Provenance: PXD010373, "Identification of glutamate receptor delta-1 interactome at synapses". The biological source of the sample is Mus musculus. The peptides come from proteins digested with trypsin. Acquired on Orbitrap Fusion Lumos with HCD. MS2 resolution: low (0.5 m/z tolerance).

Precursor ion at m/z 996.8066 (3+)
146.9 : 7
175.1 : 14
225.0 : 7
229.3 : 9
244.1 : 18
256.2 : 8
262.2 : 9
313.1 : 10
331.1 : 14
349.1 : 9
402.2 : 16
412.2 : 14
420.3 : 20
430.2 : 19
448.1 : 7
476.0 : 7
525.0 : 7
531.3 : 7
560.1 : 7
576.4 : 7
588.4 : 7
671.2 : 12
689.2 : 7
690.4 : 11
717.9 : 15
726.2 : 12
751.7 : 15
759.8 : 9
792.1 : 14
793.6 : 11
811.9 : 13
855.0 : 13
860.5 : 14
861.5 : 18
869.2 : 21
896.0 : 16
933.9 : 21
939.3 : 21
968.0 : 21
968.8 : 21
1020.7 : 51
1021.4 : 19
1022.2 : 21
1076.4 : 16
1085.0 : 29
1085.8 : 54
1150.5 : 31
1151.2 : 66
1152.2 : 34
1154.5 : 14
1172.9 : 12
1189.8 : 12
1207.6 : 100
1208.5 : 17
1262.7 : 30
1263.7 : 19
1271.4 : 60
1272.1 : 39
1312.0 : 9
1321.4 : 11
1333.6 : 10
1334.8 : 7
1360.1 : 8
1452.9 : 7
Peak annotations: y(3) (402.2), y(11) (1333.6), y(15)(2+) (869.2), y(16)(2+) (933.9), y(18)(2+) (1020.7), y(19)(2+) (1085.0), y(20)(2+) (1150.5), y(21)(2+) (1207.6), y(22)(2+) (1271.4), b(2) (175.1), b(3) (262.2), b(4) (349.1), b(5) (448.1), b(6) (576.4), b(7) (689.2), b(3)-H2O (244.1), b(4)-H2O (331.1), b(5)-H2O (430.2), b(7)-H2O (671.2), b(25)-H2O(2+) (1334.8), a(5) (420.3), y(12)(2+) or y(19)-H2O(3+) (717.9), y(26)(3+) or y(17)-H2O(2+) (968.0)
Candidates, best first:
- SSSSVQLMESSESTNTTIEDEDTKVRK: 0.99
Modified residues: none
Calculated monoisotopic mass: 2987.3877 Da
Explained intensity: 44%
Bond coverage: 12 of 26